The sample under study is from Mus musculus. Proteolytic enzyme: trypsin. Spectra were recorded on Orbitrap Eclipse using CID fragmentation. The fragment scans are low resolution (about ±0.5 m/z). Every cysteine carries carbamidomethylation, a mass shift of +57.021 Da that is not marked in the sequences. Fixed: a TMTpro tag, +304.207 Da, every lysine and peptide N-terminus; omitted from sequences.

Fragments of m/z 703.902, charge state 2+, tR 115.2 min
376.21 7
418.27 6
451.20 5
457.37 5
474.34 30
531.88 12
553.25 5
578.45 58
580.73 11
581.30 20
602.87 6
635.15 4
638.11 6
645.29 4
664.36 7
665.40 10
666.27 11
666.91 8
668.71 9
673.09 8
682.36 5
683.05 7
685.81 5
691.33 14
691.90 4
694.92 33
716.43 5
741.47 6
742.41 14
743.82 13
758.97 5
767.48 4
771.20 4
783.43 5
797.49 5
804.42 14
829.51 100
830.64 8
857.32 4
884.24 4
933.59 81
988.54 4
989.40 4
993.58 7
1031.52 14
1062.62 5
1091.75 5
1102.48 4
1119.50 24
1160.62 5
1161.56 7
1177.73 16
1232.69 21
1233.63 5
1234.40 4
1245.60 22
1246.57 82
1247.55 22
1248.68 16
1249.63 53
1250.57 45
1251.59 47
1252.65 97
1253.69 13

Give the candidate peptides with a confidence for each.
* ASDLLEWIR, probability 0.99

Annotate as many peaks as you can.
376.21 -> b1, 457.37 -> y3-NH3, 474.34 -> y3, 578.45 -> b3, 691.33 -> b4, 694.92 -> p-H2O^2, 716.43 -> y5, 804.42 -> b5, 829.51 -> y6, 830.64 -> y6+i, 933.59 -> b6, 1031.52 -> y8, 1119.50 -> b7, 1232.69 -> b8, 1233.63 -> b8+i

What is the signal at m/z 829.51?
The ion y6 accounts for m/z 829.51: the last 6 residues (LLEWIR), charge 1+.

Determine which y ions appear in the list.
y3, y5, y6 and y8.

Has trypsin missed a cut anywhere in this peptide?
It has none.

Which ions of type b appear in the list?
b1, b3, b4, b5, b6, b7 and b8.